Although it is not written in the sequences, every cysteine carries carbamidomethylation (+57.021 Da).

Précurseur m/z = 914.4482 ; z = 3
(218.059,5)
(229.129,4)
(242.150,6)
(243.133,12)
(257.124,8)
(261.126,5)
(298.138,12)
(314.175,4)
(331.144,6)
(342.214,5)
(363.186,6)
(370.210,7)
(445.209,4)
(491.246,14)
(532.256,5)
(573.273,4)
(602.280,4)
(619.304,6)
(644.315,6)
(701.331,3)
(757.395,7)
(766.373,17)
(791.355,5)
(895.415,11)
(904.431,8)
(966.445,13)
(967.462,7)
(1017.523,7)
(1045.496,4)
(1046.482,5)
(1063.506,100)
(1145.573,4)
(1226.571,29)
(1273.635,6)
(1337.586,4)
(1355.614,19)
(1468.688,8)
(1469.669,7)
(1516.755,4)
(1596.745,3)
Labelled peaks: 218.06 -> GC internal | 242.15 -> IGA internal | 243.13 -> LE internal | 257.12 -> QGA internal | 261.13 -> b2 | 298.14 -> PAE internal | 331.14 -> GCI internal | 363.19 -> y3 | 445.21 -> PAEF internal | 491.25 -> y5 | 532.26 -> y10 2+ | 602.28 -> y6-NH3 | 619.30 -> y6 | 766.37 -> y7 | 791.36 -> b7 | 895.42 -> y8 | 904.43 -> b8 | 966.45 -> y9 | 1017.52 -> b9 | 1045.50 -> y10-H2O | 1046.48 -> y10-NH3 | 1063.51 -> y10 | 1145.57 -> b11 | 1226.57 -> y11 | 1273.64 -> b13 | 1337.59 -> y12-H2O | 1355.61 -> y12 | 1468.69 -> y13 | 1596.75 -> y15
Sequence: LM(+15.99)KGQGCIIGAGALEYPAEFQGASEK, 99%
PTMs: oxidation on M2
Chemical formula: C119H189N31O39S2
Calculated mass: 2740.3200 Da
Backbone bonds with an ion: 15 of 25
Order not shown by the fragments: L1-M2, K3-C7, G10-A11, G12-A13, G22-A23, S24-K26

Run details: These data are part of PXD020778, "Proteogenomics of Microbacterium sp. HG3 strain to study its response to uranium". Organism of origin: Microbacterium sp. Protein digestion was performed with trypsin. Instrument | Q Exactive HF.